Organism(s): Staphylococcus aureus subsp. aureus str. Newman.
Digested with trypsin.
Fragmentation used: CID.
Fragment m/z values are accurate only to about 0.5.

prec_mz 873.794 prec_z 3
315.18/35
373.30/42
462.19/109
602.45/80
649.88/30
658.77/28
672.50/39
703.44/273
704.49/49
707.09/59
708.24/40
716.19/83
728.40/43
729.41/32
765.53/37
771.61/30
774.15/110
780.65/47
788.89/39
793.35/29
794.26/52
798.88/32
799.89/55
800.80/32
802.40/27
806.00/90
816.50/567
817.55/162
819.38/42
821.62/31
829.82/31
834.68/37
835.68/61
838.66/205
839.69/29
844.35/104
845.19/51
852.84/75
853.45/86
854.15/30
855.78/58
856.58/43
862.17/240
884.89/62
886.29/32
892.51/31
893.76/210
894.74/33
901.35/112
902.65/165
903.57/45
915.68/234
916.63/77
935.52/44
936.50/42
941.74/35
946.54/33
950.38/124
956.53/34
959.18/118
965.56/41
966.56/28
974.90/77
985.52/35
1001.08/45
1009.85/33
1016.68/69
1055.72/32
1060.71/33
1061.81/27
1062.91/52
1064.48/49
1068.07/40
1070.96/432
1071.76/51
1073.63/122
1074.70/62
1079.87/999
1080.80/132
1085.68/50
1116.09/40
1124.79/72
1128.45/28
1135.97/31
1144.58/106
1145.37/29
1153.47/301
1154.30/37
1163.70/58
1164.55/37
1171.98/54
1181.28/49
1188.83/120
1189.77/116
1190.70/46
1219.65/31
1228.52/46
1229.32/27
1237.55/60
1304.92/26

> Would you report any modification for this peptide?
No, nothing to report.

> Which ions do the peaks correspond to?
  373.30 y3 +ILK
  602.45 y5 +ND
  703.44 y6 +T
  816.50 y7 +I
  915.68 y8 +V
  1016.68 y9 +T
  1073.63 y10 +G
  1188.83 y11 +D
  716.19 y13++ +NQ
  901.35 y16++ +KLE
  1079.87 y19++ +PIF
  1153.47 y20++ +F
  315.18 b3 +GEQ
  462.19 b4 +F
  819.38 b7 +PIF
  1060.71 b9 +KL
  774.15 b13++
  902.65 b16++ +GTV
  959.18 b17++ +I
  893.76 b16-H2O++
  844.35 b15-H2O++ or b15-NH3++
  704.49 y6 13C
  817.55 y7 13C
  916.63 y8 13C
  1061.81 b9 13C
  1074.70 y10 13C

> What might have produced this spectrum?
GEQFPIFKLENQDGTVITNDILK (0.99)